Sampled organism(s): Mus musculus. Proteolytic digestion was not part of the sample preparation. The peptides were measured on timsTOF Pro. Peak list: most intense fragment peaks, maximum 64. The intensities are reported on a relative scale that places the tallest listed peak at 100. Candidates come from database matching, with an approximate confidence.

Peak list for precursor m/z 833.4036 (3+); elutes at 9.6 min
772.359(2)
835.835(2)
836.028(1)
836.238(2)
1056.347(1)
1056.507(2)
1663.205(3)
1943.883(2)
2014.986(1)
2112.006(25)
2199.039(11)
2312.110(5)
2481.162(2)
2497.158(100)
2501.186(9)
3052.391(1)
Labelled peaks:
  2112.01 y20
  2199.04 y21
  2312.11 y22
  1056.51 y20(2+)
Proposed peptide: ADLSPAGHEEAKRGGQALRDAGYE
Confidence: 60%
Not ruled out: other, probability 40%
Neutral mass: 2497.189 Da